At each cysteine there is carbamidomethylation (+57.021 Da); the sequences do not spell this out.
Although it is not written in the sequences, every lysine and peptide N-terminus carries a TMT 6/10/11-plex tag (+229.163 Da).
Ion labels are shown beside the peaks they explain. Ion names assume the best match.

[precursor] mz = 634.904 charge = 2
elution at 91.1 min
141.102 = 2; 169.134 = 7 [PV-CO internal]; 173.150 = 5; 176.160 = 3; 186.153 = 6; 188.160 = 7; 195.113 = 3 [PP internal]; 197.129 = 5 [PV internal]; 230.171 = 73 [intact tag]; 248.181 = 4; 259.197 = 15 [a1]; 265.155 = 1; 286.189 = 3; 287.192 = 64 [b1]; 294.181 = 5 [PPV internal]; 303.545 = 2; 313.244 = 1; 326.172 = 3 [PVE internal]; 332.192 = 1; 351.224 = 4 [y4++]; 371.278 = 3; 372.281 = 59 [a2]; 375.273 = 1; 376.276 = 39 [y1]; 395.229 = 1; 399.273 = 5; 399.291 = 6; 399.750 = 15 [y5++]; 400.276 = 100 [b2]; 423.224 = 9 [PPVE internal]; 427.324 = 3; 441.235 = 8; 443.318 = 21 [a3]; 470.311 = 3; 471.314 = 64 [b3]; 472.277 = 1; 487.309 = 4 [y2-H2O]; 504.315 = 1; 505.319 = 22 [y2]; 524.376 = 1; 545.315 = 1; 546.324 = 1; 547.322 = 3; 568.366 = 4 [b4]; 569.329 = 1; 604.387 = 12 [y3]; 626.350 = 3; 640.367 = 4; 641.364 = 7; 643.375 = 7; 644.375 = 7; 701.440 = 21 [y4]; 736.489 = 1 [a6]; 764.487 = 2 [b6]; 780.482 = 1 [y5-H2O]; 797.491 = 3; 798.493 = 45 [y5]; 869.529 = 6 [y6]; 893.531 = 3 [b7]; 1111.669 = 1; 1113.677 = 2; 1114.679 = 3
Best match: GLAPPVEK
Assignment confidence: very high
Could also be: -
Mods: only the fixed ones
Elemental formula: C53[13C]8H103N11[15N]2O15
Calculated monoisotopic mass: 1267.7906 Da
Intensity explained: 84%
Bonds covered: 7 of 7
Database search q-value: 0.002
Observed mass: 1267.793 Da
Termini: one end was not made by the enzyme
Residues the ladder does not order: none

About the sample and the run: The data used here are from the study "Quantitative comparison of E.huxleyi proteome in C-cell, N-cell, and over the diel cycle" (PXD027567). Sample species: Emiliania huxleyi. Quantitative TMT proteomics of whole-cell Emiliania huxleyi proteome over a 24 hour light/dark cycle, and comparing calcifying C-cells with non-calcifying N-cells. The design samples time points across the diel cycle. Digestion enzyme: trypsin. Spectra from Q Exactive HF, fragmentation method HCD.